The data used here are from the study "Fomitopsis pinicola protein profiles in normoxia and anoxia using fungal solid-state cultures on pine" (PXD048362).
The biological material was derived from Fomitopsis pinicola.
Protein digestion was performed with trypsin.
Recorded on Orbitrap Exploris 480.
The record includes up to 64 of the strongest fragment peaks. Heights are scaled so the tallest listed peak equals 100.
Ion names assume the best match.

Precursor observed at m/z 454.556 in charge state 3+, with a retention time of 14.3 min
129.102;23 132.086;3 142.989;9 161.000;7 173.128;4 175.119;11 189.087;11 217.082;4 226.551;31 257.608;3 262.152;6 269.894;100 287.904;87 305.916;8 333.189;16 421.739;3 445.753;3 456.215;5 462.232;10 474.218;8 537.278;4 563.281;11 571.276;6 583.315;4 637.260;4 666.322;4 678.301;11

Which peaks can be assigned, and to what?
175.119 y1 +R | 262.152 y2 +S | 333.189 y3 +A | 462.232 y4 +E | 563.281 y5 +T | 678.301 y6 +D | 217.082 b2 +SE | 474.218 b4 +KE | 571.276 b5 +P | 456.215 b4-H2O | 189.087 a2

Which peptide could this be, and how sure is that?
SEKEPLDTEASR, 99%